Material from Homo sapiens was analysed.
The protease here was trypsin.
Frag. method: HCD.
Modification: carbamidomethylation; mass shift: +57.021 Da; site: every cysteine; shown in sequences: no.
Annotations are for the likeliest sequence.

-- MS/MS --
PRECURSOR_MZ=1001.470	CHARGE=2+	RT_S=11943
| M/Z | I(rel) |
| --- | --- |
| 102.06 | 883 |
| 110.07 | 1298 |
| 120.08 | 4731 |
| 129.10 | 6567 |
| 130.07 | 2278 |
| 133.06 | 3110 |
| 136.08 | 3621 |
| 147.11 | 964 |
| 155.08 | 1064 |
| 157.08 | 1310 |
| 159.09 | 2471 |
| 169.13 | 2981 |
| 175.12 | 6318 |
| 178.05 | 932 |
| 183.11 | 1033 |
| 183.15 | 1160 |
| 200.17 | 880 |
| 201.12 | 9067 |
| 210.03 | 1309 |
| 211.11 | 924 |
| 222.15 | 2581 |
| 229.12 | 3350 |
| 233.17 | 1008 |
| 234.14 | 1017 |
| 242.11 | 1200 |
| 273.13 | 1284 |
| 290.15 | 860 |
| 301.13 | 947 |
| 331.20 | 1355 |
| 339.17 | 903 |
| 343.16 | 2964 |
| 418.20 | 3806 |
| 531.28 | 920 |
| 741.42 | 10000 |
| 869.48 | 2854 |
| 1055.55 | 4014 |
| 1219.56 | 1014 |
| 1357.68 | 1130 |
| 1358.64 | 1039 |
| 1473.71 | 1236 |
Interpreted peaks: y6 = 741.42; a2 = 201.12; y1 = 175.12; y8 = 1055.55; y3 = 418.20; b2 = 229.12; b3 = 343.16; y7 = 869.48; Imm-W = 159.09; int(NW-CO) = 273.13; y12 = 1473.71; y11 = 1358.64; int(NW) = 301.13; b2-H2O = 211.11; y4 = 531.28; y2 = 290.15
Top candidate: DINWDSSQ[Deamidated]WQPLIQDR (fairly confident, 90%) / DINWDSSQWQPLIQDR as its M+1 isotope (doubtful, 5%)
Modifications: deamidation on Q8 | Calculated mass: 2000.9228 Da | Matched intensity: 54% | Source protein: Regulator of nonsense transcripts 1 (UPF1, Q92900) | Residues: 221-236 | Species: Homo sapiens | Order taken from the database: D1-I2, S6-Q8, P11-L12